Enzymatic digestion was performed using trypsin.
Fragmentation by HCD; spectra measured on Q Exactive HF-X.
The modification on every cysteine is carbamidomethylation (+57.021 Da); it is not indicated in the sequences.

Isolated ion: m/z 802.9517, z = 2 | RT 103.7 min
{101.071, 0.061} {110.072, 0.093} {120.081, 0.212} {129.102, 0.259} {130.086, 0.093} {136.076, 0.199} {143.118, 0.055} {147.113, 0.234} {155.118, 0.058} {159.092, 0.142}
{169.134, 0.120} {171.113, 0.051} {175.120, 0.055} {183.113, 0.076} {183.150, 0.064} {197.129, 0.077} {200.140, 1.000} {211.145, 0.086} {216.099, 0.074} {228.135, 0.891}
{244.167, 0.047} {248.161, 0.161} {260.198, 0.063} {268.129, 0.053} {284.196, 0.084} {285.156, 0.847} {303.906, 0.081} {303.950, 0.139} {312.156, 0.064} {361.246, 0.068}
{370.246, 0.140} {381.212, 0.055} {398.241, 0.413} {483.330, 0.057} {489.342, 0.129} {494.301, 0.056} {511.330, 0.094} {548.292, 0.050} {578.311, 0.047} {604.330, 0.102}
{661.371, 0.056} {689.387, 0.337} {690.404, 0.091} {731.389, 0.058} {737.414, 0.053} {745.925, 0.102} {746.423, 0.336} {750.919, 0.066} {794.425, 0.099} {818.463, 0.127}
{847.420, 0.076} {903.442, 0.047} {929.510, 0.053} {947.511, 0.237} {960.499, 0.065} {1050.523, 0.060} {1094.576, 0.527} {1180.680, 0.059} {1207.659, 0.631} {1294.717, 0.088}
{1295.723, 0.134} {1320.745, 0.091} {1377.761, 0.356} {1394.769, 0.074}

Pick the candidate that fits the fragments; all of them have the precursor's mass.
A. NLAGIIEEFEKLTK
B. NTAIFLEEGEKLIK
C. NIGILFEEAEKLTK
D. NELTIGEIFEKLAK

Candidate C: NIGILFEEAEKLTK.

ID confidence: 0.99
Fragment ions:
- 120.081: imm. F
- 129.102: y1-H2O
- 130.086: y1-NH3
- 143.118: internal-IG-CO
- 147.113: y1
- 171.113: internal-IG
- 200.140: a2
- 228.135: b2
- 248.161: y2
- 268.129: b3-NH3
- 284.196: internal-IGI
- 285.156: b3
- 361.246: y3
- 370.246: a4
- 381.212: b4-NH3
- 398.241: b4
- 483.330: a5
- 489.342: y4
- 494.301: b5-NH3
- 511.330: b5
- 604.330: y10++
- 689.387: y12++
- 737.414: y13-NH3++
- 745.925: y13++
- 818.463: y7
- 947.511: y8
- 1094.576: y9
- 1207.659: y10
- 1320.745: y11
- 1377.761: y12